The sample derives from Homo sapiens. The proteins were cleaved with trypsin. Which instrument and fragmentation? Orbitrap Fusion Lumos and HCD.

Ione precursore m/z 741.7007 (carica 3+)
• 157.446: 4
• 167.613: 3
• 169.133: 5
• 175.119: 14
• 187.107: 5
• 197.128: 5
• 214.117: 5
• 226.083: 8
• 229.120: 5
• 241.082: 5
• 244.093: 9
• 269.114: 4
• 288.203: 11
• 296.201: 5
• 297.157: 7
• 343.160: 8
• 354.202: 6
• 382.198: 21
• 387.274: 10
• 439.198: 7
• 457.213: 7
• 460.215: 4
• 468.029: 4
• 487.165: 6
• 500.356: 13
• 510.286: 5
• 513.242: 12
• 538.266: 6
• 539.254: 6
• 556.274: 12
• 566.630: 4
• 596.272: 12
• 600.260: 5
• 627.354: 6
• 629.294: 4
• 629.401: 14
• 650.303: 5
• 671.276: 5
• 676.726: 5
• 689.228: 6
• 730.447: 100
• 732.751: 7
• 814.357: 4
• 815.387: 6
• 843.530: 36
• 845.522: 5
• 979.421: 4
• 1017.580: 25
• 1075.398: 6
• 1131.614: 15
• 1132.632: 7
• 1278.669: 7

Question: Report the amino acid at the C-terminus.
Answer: Arginine, symbol R.

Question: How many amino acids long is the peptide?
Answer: Peptide length = 18 residues.

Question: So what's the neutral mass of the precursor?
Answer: 2222.080 Da, obtained as 3 × (m/z − 1.00728).

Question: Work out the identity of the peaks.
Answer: y1 +R (175.119); y2 +L (288.203); y3 +V (387.274); y4 +L (500.356); y5 +E (629.401); y6 +T (730.447); y7 +I (843.530); y8 +C[Propionamide] (1017.580); y9 +N (1131.614); b2 +EN (244.093); b3 +V (343.160); b4 +N (457.213); b5 +V (556.274); b7 +EE (814.357); b2-H2O (226.083); b4-H2O (439.198); b5-H2O (538.266); b5-NH3 (539.254); int. NV (214.117); int. VE (229.120)

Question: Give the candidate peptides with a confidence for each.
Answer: ENVNVEEMFNC[Propionamide]ITELVLR [0.90]

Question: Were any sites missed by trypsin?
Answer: The peptide contains none.

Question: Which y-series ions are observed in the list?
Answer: y1, y2, y3, y4, y5, y6, y7, y8 and y9.